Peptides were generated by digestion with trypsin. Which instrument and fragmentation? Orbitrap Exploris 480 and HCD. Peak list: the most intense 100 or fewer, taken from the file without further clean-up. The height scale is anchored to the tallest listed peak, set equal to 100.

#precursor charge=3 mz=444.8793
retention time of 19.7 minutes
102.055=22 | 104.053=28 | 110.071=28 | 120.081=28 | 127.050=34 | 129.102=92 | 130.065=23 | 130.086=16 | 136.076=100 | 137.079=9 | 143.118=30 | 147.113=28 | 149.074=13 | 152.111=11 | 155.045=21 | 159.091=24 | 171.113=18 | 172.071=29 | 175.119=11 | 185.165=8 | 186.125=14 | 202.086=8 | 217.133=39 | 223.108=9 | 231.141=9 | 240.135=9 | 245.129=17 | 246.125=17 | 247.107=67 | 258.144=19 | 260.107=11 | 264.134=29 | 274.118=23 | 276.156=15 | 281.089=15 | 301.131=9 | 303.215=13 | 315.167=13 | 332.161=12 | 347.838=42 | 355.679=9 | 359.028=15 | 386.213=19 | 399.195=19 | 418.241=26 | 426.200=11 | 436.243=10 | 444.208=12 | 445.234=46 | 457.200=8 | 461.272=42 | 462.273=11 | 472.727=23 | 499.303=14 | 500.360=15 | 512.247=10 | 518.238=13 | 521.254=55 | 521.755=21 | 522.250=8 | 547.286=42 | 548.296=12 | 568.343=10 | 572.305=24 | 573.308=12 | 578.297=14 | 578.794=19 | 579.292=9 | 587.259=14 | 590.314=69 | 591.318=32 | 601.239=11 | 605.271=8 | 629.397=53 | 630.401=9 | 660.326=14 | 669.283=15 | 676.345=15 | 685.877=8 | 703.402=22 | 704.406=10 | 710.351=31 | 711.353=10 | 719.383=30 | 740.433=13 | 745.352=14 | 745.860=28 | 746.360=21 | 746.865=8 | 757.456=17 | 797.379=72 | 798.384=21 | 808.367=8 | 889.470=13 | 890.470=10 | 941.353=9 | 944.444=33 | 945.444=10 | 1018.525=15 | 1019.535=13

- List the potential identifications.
  QYPFSYEDRK, 0.99

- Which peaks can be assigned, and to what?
  * 102.06 = imm. E
* 120.08 = imm. F
* 129.10 = y1-H2O
* 130.09 = y1-NH3
* 136.08 = imm. Y
* 137.08 = imm. Y isotope
* 147.11 = y1
* 152.11 = y2 2+
* 264.13 = a2
* 274.12 = b2-H2O
* 303.22 = y2
* 332.16 = int(PFS)
* 347.84 = y8 3+
* 355.68 = y5 2+
* 399.20 = y6 2+
* 418.24 = y3
* 472.73 = y7 2+
* 512.25 = y8-H2O 2+
* 518.24 = b4-H2O
* 521.25 = y8 2+
* 521.76 = y8 2+ isotope
* 547.29 = y4
* 605.27 = b5-H2O
* 710.35 = y5
* 711.35 = y5 isotope
* 797.38 = y6
* 798.38 = y6 isotope
* 944.44 = y7
* 945.44 = y7 isotope
Further peaks fit a co-eluting peptide: LGNGNYHEWIEGKEK (4+), giving b2 171.11, y2 276.16, y4 461.27, y5 590.31, y6 703.40, y8 1018.53